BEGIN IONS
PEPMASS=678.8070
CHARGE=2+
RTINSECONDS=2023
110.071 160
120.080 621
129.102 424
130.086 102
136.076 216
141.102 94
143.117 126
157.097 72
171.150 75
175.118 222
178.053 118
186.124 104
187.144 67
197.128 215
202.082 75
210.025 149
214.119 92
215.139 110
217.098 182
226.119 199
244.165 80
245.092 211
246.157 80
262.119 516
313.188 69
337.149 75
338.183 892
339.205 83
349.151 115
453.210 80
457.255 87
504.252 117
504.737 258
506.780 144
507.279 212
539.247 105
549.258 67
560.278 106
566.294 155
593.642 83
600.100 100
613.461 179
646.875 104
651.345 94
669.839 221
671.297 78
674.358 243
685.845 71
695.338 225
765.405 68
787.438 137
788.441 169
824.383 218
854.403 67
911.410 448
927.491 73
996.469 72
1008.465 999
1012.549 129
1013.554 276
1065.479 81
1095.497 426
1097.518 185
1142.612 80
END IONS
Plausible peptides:
#1 FNSPSEELDYR | near certain, 99%
Molecular formula: C59H85N15O22 | Error: +0.1 ppm | Matched intensity: 49% | Bond coverage: 9 of 10 | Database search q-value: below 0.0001 | Source protein: Transforming acidic coiled-coil-containing protein 2 (Tacc2, Q9JJG0) | Location: 712-722 | Neutral mass: 1355.599 Da | Residues whose order the peaks leave open: F1-N2
Ions assigned:
1008.465  y8
338.183  y2
120.080  imm. F
262.119  b2
911.410  y7
1095.497  y9
504.737  y8++
695.338  y5
175.118  y1
824.383  y6
136.076  imm. Y
245.092  b2-NH3
566.294  y4
349.151  b3
539.247  y9-H2O++
453.210  y3
202.082  internal NS

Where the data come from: Sample: Mus musculus. Sample conditions: material: keratinocytes; genotype: Cre-inducible TurboID-MAP3K1 transgenic. Enzyme used for proteolysis: trypsin. The measurements used Orbitrap Eclipse as the mass spectrometer and HCD for fragmentation.